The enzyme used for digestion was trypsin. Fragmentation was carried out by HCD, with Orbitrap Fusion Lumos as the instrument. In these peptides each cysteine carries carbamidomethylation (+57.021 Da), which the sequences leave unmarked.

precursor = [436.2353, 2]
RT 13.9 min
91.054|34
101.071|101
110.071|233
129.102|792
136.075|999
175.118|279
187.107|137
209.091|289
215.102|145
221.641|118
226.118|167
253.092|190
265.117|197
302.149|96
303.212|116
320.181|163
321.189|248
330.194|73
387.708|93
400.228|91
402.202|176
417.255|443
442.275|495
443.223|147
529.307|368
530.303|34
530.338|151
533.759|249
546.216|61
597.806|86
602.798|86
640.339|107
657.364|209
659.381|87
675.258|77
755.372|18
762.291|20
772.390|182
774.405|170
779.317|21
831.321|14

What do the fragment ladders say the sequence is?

At charge 2+, a precursor m/z of 436.2353 gives a neutral mass of 870.456 Da.

y-ion series, C-terminus onward, starting at 19.018 (water plus a proton):
y1 175.118: +156.100 = R
y? 442.275: +267.157 = an open gap
y? 529.307: +87.032 = S
y? 657.364: +128.057 = Q
y? 772.390: +115.026 = D
Last y -> MH+ (whole peptide): 99.07 = V

Together the steps give VDQS{267.157}R, with each open stretch written as its mass.

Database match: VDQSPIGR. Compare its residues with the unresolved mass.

The gap of 267.157 is PIG, calculated 267.158.
Calculated mass 870.456 Da; observed 870.456 Da.

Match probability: 99%
Assigned peaks:
  101.07 imm(Q)
  175.12 y(1)
  187.11 a(2)
  215.10 b(2)
  221.64 y(4)++
  320.18 y(6)-H2O++
  442.28 y(4)
  529.31 y(5)
  657.36 y(6)
  772.39 y(7)